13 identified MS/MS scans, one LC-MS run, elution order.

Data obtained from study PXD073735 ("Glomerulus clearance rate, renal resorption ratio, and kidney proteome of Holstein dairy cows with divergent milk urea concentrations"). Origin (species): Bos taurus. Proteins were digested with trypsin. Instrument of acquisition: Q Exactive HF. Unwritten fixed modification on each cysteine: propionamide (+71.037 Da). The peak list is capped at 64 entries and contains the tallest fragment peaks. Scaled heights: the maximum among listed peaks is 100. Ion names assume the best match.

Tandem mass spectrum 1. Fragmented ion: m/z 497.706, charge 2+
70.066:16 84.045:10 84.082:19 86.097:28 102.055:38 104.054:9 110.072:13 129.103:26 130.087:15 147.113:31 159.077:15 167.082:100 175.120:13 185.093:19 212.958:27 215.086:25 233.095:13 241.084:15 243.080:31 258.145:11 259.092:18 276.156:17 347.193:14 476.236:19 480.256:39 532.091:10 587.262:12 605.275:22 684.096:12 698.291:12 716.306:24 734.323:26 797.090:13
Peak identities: 102.055 [a1], 147.113 [y1], 243.080 [b2-H2O], 734.323 [y6], 129.103 [y1-H2O], 716.306 [y6-H2O], 605.275 [y5], 476.236 [y4], 84.082 [K-NH3 immonium], 276.156 [y2], 130.087 [y1-NH3], 347.193 [y3], 233.095 [a2], 587.262 [y5-H2O], 258.145 [y2-H2O], 84.045 [E-H2O immonium], 104.054 [M immonium]
Proposed sequence: EMEEEAEK
Match confidence: near certain, 99%
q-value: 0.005 | Organism: Bos taurus

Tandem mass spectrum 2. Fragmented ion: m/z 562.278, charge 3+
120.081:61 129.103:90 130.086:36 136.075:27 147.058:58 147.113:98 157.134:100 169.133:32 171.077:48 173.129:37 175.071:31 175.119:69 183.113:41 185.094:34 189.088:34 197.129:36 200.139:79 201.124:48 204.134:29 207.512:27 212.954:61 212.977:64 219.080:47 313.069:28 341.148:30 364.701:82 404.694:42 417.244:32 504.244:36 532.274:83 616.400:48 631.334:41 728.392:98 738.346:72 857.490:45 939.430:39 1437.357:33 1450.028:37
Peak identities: 728.392 [y6], 532.274 [y4], 364.701 [y6^2], 175.119 [y1], 171.077 [b2-H2O], 631.334 [y5], 939.430 [b10-H2O], 189.088 [b2], 417.244 [y3], 341.148 [int(PNE)]
Proposed sequence: TSPNEGLSGNPVDIER
Match confidence: very likely, 90%
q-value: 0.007

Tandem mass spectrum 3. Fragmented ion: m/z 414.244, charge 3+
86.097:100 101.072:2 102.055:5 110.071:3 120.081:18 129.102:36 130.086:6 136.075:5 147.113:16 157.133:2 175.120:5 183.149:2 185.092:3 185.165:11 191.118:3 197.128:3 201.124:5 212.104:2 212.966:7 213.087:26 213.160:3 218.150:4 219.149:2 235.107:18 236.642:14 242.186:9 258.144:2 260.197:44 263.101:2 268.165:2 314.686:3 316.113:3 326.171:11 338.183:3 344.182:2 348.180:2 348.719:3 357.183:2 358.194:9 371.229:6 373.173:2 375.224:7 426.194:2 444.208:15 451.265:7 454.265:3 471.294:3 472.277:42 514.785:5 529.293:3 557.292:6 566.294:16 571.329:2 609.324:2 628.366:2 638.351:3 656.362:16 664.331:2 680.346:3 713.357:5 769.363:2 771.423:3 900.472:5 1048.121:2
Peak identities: 86.097 [L/I immonium], 260.197 [y2], 472.277 [y4], 129.102 [y1-H2O], 213.087 [int(PD)], 147.113 [y1], 656.362 [b6], 444.208 [int(KEDA)], 236.642 [y4^2], 326.171 [int(LPD)], 185.165 [a2], 358.194 [y3-NH3], 242.186 [y2-H2O], 375.224 [y3], 130.086 [y1-NH3], 371.229 [int(LKE)], 102.055 [E immonium], 900.472 [y8], 514.785 [y9^2], 213.160 [b2], 454.265 [y4-H2O], 185.092 [int(PD-CO)], 316.113 [int(EDA)], 638.351 [b6-H2O], 771.423 [y7], 571.329 [y10^2], 373.173 [int(KED)], 628.366 [a6], 258.144 [int(KE)]
Proposed sequence: VLKEDALPDLK
Match confidence: near certain, 99%
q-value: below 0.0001 | Organism: Bos taurus

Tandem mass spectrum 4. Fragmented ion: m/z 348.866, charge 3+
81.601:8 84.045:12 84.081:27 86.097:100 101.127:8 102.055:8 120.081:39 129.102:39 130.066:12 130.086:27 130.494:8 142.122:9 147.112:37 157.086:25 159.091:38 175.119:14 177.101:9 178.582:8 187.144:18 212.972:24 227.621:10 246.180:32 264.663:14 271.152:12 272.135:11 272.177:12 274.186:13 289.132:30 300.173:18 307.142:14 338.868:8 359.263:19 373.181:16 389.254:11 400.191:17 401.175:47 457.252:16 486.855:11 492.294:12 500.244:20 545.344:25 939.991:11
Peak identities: 86.097 [L/I immonium], 401.175 [b4], 129.102 [y1-H2O], 159.091 [W immonium], 147.112 [y1], 246.180 [y2], 84.081 [K-NH3 immonium], 130.086 [y1-NH3], 545.344 [y4], 500.244 [b5], 359.263 [y3], 373.181 [a4], 264.663 [y4-NH3^2], 84.045 [Q-NH3 immonium]
Proposed sequence: QNTGVWLVK
Match confidence: very likely, 90%
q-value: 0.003 | Organism: Bos taurus

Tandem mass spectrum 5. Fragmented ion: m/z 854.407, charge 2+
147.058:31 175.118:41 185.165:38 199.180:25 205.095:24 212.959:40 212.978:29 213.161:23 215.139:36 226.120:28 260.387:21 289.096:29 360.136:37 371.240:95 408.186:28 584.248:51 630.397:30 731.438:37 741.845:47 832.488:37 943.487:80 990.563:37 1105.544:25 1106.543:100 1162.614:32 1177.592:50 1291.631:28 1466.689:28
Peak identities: 1106.543 [y9], 371.240 [y3], 943.487 [y8], 584.248 [b5-H2O], 1177.592 [y10], 175.118 [y1], 360.136 [int(CNA)], 215.139 [a2], 289.096 [int(CN)], 1291.631 [y11]
Proposed sequence: EICNAYTELNDPVR
Match confidence: very likely, 90%
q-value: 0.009

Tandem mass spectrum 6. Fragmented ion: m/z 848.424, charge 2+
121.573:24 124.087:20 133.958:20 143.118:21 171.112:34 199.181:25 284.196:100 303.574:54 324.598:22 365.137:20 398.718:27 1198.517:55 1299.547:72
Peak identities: 284.196 [b3], 1299.547 [y13], 1198.517 [y12], 171.112 [b2], 143.118 [a2]
Proposed sequence: AVLITGCDSGFGNATAK
Match confidence: very likely, 90%
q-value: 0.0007 | Organism: Bos taurus

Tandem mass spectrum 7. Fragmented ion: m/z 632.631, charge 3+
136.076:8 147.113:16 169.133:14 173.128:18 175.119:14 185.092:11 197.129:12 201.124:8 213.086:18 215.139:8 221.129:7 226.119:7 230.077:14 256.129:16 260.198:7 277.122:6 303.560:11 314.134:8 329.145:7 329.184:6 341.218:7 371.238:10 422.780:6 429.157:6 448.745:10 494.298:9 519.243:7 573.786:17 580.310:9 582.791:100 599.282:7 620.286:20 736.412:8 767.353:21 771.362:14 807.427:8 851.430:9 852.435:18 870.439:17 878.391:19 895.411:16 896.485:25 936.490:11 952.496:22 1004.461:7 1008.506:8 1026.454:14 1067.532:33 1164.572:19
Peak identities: 767.353 [y6], 620.286 [y5], 878.391 [y7-NH3], 852.435 [b8-H2O], 870.439 [b8], 147.113 [y1], 895.411 [y7], 256.129 [int(TPG)], 1026.454 [y8], 771.362 [b7], 519.243 [y4], 599.282 [b5-H2O]
Proposed sequence: (-17.03)-QKFETPGVMQFTNEEK
Match confidence: very likely, 90%
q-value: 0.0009

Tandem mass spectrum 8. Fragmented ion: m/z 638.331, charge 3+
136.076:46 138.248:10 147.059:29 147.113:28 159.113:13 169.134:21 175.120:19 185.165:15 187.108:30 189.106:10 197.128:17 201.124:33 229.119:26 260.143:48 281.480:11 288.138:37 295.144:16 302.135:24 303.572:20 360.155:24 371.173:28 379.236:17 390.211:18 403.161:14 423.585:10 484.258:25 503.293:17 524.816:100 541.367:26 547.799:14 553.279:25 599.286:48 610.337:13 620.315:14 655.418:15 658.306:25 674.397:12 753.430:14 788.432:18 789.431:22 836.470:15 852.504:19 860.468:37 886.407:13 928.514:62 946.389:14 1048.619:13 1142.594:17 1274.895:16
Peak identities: 928.514 [y9], 260.143 [a2], 599.286 [int(PVCID)], 288.138 [b2], 147.059 [a1], 371.173 [int(PVC)], 147.113 [y1], 541.367 [y5], 484.258 [b4], 658.306 [b5], 1142.594 [y11], 655.418 [y6], 403.161 [int(CID)], 886.407 [b7]
Proposed sequence: CLPVCIDVGTDNPALLK
Match confidence: very likely, 95%
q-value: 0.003 | Organism: Bos taurus

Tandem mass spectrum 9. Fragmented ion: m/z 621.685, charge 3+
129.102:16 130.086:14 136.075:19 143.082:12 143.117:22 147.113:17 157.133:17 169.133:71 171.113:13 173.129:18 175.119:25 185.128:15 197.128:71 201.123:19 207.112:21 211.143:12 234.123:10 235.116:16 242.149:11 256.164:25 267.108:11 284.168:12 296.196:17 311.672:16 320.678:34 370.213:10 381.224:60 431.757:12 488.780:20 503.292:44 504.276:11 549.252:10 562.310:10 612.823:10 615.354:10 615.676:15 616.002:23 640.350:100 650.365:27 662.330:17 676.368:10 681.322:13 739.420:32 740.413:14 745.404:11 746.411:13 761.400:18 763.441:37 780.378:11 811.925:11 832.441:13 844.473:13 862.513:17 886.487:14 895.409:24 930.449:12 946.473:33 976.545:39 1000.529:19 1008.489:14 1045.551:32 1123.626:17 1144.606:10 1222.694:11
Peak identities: 640.350 [y5], 503.292 [y4], 976.545 [b9], 763.441 [b7], 320.678 [y5^2], 739.420 [y6], 650.365 [b6], 175.119 [y1], 488.780 [b9^2], 1000.529 [y8], 862.513 [b8], 1123.626 [b10], 311.672 [y5-H2O^2], 615.676 [precursor-NH3^3], 886.487 [y7], 746.411 [b7-NH3], 844.473 [b15^2], 431.757 [b8^2], 1222.694 [b11], 562.310 [b10^2], 615.354 [precursor-H2O^3], 370.213 [y6^2]
Proposed sequence: APIRPDIVNFVHTNLR selected as M+1
Match confidence: very likely, 90%

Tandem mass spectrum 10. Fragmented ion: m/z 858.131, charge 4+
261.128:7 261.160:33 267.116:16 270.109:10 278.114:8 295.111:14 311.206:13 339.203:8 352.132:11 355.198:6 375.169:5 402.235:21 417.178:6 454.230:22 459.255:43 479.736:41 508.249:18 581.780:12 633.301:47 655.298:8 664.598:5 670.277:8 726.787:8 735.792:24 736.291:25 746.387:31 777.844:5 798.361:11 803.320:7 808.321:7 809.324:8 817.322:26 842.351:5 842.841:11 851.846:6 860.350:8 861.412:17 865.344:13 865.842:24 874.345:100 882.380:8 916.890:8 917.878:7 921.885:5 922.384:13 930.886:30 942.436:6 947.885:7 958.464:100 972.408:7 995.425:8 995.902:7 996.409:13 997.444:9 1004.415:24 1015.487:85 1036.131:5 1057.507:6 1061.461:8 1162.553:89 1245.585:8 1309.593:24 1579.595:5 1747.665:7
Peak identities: 958.464 [y9], 1162.553 [y11], 1015.487 [y10], 633.301 [y6], 459.255 [y5], 479.736 [y9^2], 261.160 [b2], 746.387 [y7], 1004.415 [b18^2], 1309.593 [y12], 454.230 [int(PAGLD)], 402.235 [y4], 508.249 [y10^2], 861.412 [y8], 267.116 [int(M(+15.99)F-CO)], 295.111 [int(M(+15.99)F)], 996.409 [b18-NH3^2 iso1], 581.780 [y11^2], 352.132 [int(M(+15.99)FG)], 270.109 [int(GPD)], 655.298 [y12^2], 339.203 [int(PAGL)], 278.114 [int(YN)], 1245.585 [y12-CH4SO], 995.425 [b18-H2O^2], 995.902 [b18-NH3^2], 261.128 [int(IM(+15.99))], 417.178 [int(FGPD)], 375.169 [int(NIM(+15.99))]
Proposed sequence: LFPAGLDQTDM(+15.99)HGDSEYNIM(+15.99)FGPDICGPGTK
Match confidence: very likely, 90%
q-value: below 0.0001 | Organism: Bos taurus

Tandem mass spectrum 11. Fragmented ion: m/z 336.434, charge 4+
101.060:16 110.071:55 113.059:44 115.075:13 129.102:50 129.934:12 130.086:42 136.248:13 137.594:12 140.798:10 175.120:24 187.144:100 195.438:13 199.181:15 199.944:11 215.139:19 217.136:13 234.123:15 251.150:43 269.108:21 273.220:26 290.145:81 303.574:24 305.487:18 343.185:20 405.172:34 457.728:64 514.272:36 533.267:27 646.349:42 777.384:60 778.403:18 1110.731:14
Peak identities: 187.144 [int(TL-CO)], 290.145 [y2], 457.728 [y7^2], 777.384 [y6], 110.071 [H immonium], 251.150 [int(LH)], 646.349 [y5], 514.272 [y8^2], 405.172 [y3], 533.267 [y4], 175.120 [y1], 269.108 [int(HM)], 343.185 [y8^3], 215.139 [int(TL)], 305.487 [y7^3]
Proposed sequence: TTLLHMLKDDR
Match confidence: near certain, 99%
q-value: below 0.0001

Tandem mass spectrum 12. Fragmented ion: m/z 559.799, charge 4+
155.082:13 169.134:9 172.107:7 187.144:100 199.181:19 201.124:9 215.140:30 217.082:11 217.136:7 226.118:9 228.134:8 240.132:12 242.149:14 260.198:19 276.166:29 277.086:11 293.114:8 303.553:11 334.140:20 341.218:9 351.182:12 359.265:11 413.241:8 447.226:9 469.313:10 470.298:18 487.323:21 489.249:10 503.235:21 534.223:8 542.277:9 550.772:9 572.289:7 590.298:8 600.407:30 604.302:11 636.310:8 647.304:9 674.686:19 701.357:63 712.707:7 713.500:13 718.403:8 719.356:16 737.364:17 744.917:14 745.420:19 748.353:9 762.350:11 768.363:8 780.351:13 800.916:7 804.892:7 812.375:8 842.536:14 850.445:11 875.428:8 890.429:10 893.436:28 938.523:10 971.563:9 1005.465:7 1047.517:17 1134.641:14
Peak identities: 187.144 [a2], 215.140 [b2], 600.407 [y5], 487.323 [y4], 674.686 [y16^3], 260.198 [y2], 745.420 [y12^2 iso1], 470.298 [y4-NH3], 1134.641 [y9], 744.917 [y12^2], 842.536 [y7], 359.265 [y3], 762.350 [b12^2], 469.313 [y4-H2O], 341.218 [int(LQV)], 647.304 [int(PEKYE)], 748.353 [b6], 875.428 [b14^2], 534.223 [int(M(+15.99)EKE)]
Proposed sequence: TLM(+15.99)EKEPEKYEELLQVIK
Match confidence: near certain, 99%
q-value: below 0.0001 | Organism: Bos taurus
Probably co-isolated: FPPFFTLQPNVDTR/3 at m/z 560.29, with 276.166 [y2], 489.249 [b4], 604.302 [y5], 701.357 [y6], 737.364 [b6], 850.445 [b7]

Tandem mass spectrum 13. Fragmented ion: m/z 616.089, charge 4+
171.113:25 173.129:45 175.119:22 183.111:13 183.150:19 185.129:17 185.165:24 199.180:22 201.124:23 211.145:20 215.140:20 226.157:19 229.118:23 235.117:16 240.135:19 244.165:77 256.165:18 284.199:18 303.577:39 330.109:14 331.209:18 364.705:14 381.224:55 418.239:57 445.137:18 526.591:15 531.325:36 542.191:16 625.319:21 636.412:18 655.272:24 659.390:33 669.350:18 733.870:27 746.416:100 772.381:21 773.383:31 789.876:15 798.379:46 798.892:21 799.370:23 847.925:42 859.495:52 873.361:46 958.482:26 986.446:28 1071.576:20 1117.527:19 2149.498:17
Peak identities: 244.165 [y2], 798.379 [y13^2], 847.925 [y14^2], 733.870 [y12^2], 171.113 [b2], 226.157 [y2-H2O], 240.135 [b3-H2O], 636.412 [b7-H2O], 284.199 [int(LIG)], 669.350 [y11^2], 789.876 [y13-NH3^2]
Proposed sequence: LGSLIGLLVEEGEDWKHVEIPK
Match confidence: very likely, 90%
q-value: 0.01 | Organism: Bos taurus